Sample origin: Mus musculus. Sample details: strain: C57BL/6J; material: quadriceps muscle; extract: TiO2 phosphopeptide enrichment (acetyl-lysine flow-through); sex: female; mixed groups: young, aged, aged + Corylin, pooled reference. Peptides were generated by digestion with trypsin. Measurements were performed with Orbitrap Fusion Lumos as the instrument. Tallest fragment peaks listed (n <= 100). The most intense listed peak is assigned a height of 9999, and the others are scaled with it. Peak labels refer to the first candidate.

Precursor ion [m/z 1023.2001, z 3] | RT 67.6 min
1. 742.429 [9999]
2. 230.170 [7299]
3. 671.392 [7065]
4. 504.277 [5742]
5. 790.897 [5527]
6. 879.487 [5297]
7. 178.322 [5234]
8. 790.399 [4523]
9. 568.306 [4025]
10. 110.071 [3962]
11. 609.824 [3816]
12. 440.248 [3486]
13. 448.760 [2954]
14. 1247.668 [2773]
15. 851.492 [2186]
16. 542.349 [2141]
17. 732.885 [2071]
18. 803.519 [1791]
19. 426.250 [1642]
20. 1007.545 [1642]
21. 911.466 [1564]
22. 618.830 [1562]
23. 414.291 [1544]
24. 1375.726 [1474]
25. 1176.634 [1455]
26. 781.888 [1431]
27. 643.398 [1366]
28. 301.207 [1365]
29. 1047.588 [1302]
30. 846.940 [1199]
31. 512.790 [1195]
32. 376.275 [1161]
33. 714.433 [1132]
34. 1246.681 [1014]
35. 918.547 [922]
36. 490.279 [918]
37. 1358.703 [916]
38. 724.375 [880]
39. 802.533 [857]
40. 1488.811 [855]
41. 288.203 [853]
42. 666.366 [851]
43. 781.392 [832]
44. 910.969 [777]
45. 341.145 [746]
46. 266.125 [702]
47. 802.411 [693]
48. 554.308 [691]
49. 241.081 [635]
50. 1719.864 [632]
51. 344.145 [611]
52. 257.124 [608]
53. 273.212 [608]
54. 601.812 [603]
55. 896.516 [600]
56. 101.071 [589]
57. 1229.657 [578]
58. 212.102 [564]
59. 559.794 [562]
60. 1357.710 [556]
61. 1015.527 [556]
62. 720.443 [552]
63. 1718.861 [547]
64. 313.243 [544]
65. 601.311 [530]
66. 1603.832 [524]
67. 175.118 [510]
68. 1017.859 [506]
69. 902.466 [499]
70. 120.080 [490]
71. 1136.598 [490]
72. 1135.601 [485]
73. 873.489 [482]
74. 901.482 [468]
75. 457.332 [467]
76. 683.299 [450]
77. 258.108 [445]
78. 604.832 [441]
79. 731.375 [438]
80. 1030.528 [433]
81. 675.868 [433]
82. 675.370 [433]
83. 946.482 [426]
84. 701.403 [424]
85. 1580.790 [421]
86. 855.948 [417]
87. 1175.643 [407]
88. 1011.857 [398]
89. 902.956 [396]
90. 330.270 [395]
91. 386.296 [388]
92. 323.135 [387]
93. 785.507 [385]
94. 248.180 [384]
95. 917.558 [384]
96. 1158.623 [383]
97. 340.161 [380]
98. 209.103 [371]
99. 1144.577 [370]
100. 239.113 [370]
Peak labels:
803.519: y5
918.547: y6 +D
1047.588: y7 +E
1176.634: y8 +E
1247.668: y9 +A
1375.726: y10 +Q
1488.811: y11 +L
1603.832: y12 +D
1718.861: y13 +D
301.207: b1 +[TMT6plex]-A
414.291: b2 +L
542.349: b3 +Q
671.392: b4 +E
742.429: b5 +A
879.487: b6 +H
440.248: b6^2+
1007.545: b7 +Q
504.277: b7^2+
1135.601: b8 +Q
568.306: b8^2+
618.830: b9^2+ +T
675.370: b10^2+ +L
732.885: b11^2+ +D
790.399: b12^2+ +D
846.940: b13^2+ +L
910.969: b14^2+ +Q
946.482: b15^2+ +A
785.507: y5-H2O
1158.623: y8-H2O
1229.657: y9-H2O
1357.710: y10-H2O
1358.703: y10-NH3
559.794: b8-NH3^2+
609.824: b9-H2O^2+
666.366: b10-H2O^2+
724.375: b11-NH3^2+
781.392: b12-H2O^2+
781.888: b12-NH3^2+
273.212: a1
386.296: a2
643.398: a4
714.433: a5
851.492: a6
209.103: int AH
257.124: int QQ
258.108: int QE
266.125: int HQ
344.145: int LDD
457.332: int K[TMT6plex]V
701.403: int EDK[TMT6plex]V
731.375: int EEDK[TMT6plex]
101.071: imm(Q)
110.071: imm(H)
230.170: cleaved tag
675.868: b10^2+ iso1
790.897: b12^2+ iso1
911.466: b14^2+ iso1
1136.598: b8 iso1
1719.864: y13 iso1
Best candidate: [TMT6plex]-ALQEAHQQTLDDLQAEEDK[TMT6plex]VNTL
Reliability: 99%
Also possible: none in contention
Molecular formula: C125[13C]8H217N33[15N]2O47 | Monoisotopic mass: 3066.5875 Da | Explained intensity: 77% | Cleavages seen: 18 of 22 | Specificity: one end was not made by the enzyme | Order taken from the database: K19-L23